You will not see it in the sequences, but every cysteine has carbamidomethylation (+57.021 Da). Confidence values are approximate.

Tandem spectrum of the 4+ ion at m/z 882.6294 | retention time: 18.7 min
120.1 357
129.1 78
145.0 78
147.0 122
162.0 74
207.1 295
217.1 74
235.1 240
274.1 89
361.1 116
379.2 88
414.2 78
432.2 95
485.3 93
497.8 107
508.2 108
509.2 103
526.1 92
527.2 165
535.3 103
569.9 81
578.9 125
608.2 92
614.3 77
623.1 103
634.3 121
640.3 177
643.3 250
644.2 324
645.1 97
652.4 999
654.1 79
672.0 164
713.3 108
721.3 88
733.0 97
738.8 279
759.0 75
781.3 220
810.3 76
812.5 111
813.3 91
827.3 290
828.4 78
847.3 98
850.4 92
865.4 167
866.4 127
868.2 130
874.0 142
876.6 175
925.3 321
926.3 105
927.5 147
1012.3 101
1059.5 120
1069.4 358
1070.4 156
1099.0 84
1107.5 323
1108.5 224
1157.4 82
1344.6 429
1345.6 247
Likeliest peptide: LYHLSVVDEEEPSTNNTSHEQEDDDPDQER, 99%
PTMs: none
Monoisotopic mass: 3526.4880 Da
Mass error: +0.1 ppm
Share of listed intensity explained: 20%
Backbone bonds with an ion: 11 of 29
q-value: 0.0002
Order not fixed by the main ion series: L1-L4, P12-E22, Q28-R30
What each peak is:
y3: 432.2
y3^2+: 217.1
y4^2+: 274.1
y5: 644.2
y6: 759.0
y19^2+: 1107.5
y19^3+: 738.8
b4: 527.2
b5: 614.3
b6: 713.3
b7: 812.5
b8: 927.5
b22^3+: 847.3
y5 M+1: 645.1

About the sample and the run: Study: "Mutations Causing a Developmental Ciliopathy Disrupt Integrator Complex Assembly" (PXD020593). Species in the dataset: Drosophila melanogaster and Homo sapiens. Experimental condition: strain: S2. Digestion protease: trypsin. Instrument: Orbitrap Fusion. Fragment masses are of low resolution, good to about 0.5 m/z.